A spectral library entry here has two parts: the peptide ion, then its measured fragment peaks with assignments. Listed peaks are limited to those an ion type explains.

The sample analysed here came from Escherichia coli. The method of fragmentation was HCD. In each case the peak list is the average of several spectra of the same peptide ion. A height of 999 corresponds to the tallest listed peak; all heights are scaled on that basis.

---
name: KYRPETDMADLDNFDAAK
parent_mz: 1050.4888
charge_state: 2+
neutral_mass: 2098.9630
ions:
  147.1131: 249  # y1
  218.1504: 303  # y2
  289.1877: 722  # y3
  404.2150: 312  # y4
  448.2672: 362  # b3
  551.2829: 157  # y5
  665.3269: 590  # y6
  674.3620: 163  # b5
  718.3296: 132  # b12^2
  775.3511: 134  # b13^2
  780.3520: 153  # y7
  848.8874: 116  # b14^2
  890.4382: 558  # b7
  893.4385: 462  # y8
  897.8897: 111  # b15-NH3^2
  906.4007: 397  # b15^2
  933.4119: 116  # b16-NH3^2
  941.9201: 379  # b16^2
  968.9291: 106  # b17-NH3^2
  977.4388: 497  # b17^2
  986.4458: 256  # y17^2
  1008.4673: 101  # y9
  1021.4805: 107  # b8
  1041.4885: 613  # precursor-H2O^2
  1041.9854: 999  # precursor-NH3^2
  1092.5171: 136  # b9
  1207.5438: 677  # b10
  1210.5449: 320  # y11
  1320.6300: 145  # b11
  1435.6547: 582  # b12
  1549.6952: 132  # b13
  1652.7166: 215  # y15
  1696.7631: 135  # b14
  1811.8051: 416  # b15
  1882.8232: 123  # b16
Confidence: 99%